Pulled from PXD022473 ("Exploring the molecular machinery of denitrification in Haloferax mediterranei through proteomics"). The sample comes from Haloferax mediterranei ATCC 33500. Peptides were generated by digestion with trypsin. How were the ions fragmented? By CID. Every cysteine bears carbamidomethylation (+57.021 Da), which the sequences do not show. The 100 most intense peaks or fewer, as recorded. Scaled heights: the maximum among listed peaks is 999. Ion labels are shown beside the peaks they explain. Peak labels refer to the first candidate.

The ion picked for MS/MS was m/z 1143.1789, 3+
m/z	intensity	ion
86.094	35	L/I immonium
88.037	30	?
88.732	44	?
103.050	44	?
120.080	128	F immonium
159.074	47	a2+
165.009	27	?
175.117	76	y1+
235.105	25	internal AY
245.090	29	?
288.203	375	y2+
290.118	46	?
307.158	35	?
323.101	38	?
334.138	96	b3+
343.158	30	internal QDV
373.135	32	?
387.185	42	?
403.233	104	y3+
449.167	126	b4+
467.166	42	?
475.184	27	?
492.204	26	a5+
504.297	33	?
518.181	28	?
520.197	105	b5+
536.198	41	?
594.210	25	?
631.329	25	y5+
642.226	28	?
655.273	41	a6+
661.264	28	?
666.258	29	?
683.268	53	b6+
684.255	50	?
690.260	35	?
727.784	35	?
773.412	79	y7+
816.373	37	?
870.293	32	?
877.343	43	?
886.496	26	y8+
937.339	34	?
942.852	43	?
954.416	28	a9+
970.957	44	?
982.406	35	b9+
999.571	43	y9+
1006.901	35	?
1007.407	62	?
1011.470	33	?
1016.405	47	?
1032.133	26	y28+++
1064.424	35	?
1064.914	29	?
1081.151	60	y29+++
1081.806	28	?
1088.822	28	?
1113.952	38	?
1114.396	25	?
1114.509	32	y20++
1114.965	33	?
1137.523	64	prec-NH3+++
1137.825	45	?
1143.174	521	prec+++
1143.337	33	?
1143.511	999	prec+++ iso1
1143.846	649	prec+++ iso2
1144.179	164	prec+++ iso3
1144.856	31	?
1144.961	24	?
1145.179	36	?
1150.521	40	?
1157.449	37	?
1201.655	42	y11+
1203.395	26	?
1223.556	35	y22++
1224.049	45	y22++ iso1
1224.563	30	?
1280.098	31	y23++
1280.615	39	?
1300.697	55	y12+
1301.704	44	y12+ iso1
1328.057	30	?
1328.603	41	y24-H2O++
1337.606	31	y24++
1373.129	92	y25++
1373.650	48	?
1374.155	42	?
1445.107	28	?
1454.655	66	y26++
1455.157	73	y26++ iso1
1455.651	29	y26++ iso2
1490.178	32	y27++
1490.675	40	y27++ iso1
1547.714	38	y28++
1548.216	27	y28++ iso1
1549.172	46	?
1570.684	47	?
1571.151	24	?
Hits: {"DAFDAYADIFATDVAEMQDVSDLLAAIDDLR, carrying a calcium ion in place of two protons (+37.947 Da) at an undetermined site": "strong, 90%"}
Source protein: Gas vesicle protein C (gvpC, Q02228); Protein's organism: Haloferax mediterranei; Neutral mass: 3426.515 Da